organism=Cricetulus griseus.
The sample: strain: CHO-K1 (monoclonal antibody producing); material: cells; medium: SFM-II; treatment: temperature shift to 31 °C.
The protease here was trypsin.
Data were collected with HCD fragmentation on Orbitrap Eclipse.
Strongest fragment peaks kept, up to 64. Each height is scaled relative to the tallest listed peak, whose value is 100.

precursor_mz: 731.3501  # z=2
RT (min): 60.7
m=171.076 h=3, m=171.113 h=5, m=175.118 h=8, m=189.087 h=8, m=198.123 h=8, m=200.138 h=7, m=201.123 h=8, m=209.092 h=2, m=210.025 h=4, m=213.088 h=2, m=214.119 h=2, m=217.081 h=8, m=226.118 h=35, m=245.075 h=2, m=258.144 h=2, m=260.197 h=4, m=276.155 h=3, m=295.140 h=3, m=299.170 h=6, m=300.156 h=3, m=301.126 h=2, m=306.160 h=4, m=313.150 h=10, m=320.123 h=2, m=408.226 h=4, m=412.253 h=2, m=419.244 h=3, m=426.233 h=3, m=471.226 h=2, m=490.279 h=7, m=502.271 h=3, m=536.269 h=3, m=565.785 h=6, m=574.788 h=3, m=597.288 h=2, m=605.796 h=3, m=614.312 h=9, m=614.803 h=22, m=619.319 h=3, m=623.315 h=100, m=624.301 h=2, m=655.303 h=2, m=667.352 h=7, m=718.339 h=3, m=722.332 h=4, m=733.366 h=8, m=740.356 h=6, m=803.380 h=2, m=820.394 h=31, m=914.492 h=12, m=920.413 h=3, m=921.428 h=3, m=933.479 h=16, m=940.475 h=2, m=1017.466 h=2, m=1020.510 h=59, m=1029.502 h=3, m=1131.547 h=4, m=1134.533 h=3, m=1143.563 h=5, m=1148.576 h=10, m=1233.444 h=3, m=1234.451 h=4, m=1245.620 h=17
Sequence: SEPQSLSNEALMR
Posterior probability: 99%
Runners-up: none
Formula: C59H100N18O23S
Calculated mass: 1460.6929 Da
Precursor mass error: -5.0 ppm
Intensity explained: 74%
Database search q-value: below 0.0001
Explained peaks:
ion	m/z
y11 2+	623.315
y9	1020.510
internal-PQ	226.118
y7	820.394
y11-NH3 2+	614.803
y11	1245.620
y8	933.479
internal-PQS	313.150
y10	1148.576
y11-H2O 2+	614.312
y6	733.366
y1	175.118
b2	217.081
internal-SL	201.123
a2	189.087
internal-PQ-CO	198.123
y4	490.279
y10-H2O 2+	565.785
y2	306.160
y10-NH3	1131.547
y3	419.244
internal-PQS-H2O	295.140
internal-PQSL	426.233
y10 2+	574.788
y5	619.319
b6-H2O	624.301